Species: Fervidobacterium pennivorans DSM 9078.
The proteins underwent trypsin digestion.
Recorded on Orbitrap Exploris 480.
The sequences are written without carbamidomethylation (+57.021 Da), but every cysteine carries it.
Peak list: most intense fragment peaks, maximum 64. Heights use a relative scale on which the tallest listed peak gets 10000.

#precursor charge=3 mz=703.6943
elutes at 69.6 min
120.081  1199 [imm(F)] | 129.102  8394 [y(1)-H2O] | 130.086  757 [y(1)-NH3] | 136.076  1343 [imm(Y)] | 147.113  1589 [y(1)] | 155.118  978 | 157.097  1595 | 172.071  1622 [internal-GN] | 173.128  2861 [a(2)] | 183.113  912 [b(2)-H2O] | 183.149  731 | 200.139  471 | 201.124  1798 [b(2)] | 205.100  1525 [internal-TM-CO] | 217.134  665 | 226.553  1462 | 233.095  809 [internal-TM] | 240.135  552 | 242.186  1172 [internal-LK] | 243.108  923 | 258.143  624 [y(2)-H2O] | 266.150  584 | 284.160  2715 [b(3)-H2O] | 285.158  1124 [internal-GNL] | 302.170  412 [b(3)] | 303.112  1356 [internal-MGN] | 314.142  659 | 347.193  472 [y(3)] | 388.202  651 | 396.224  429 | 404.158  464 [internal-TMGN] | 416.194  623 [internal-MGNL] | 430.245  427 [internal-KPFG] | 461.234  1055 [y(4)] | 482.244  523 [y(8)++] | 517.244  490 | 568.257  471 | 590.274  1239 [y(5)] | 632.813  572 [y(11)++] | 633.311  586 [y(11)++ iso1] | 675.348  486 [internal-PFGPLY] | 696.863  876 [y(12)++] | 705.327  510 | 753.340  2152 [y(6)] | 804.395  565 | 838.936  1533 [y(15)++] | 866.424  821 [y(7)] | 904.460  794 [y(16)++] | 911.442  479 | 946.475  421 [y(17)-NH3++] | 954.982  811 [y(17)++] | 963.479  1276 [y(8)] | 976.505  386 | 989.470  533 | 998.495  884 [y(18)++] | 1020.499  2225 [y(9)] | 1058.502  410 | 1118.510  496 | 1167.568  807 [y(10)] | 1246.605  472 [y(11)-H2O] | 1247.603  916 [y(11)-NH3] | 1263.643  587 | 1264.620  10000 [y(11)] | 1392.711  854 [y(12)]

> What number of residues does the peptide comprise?
Residues: 19.

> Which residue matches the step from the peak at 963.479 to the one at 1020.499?
The gap amounts to 57.020; the matching residue is glycine (G) at residue mass 57.021.

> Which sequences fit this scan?
LSTMGNLKPFGPLYENAQ(deam)K (95%)

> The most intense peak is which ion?
m/z 1264.620 is labelled y(11), which refers to the last 11 residues (PFGPLYENAQK), charge 1+.

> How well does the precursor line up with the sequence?
The calculated m/z equals 703.6944; accordingly, the error equals -0.1 ppm.